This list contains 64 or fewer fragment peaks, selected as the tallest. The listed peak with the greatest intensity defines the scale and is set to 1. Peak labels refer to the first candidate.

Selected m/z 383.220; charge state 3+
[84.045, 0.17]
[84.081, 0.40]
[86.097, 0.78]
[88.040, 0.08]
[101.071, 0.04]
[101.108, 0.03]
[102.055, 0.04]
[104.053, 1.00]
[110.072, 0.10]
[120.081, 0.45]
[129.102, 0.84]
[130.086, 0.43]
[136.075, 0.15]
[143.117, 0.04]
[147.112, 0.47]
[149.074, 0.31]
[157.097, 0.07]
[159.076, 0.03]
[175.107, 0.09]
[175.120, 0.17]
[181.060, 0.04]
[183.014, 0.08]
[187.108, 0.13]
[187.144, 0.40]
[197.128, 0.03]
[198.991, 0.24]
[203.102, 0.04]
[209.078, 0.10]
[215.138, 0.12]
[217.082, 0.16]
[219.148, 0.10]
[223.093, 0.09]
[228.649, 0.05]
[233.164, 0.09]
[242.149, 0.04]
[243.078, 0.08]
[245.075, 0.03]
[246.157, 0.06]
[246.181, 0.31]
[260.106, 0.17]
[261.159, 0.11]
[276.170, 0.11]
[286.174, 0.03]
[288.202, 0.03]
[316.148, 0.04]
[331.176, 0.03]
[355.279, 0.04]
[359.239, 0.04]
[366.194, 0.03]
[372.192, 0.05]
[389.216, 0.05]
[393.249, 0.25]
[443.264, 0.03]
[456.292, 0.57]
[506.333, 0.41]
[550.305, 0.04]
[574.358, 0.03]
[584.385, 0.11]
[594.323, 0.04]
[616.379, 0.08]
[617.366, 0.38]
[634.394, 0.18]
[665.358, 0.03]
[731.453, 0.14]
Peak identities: 175.120 y1; 246.157 y2; 359.239 y3; 456.292 y4; 228.649 y4 2+; 584.385 y5; 731.453 y6; 203.102 b2; 175.107 a2; 316.148 int. TDV; 84.081 immonium K-NH3; 86.097 immonium L/I; 88.040 immonium D; 101.108 immonium K; 120.081 immonium F
Leading candidate: TTDVFKPLAR
Certainty: secure, 99%
Mods: none | Calculated monoisotopic mass: 1146.6397 Da | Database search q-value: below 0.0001 | Protein: Transcription factor tau 131 kDa subunit (TFC4, P33339) | Species: Saccharomyces cerevisiae | Neutral mass: 1146.638 Da

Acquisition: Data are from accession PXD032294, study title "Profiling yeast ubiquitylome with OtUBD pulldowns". The sample was taken from Saccharomyces cerevisiae. Yeast grown in YPD to mid-log phase and lysed by cryogrinding with NEM. Lysate was native or urea-denatured, then pulled down with OtUBD or control resin and eluted with glycine pH 2.5. Proteins were MMTS-alkylated, trypsin-digested and analysed by LC-MS/MS on a Q Exactive. Sample details: material: whole cell lysate, affinity pulldown eluate; medium: YPD; time: mid-exponential phase. Proteolytic enzyme: trypsin. Mass spectrometer: Q Exactive.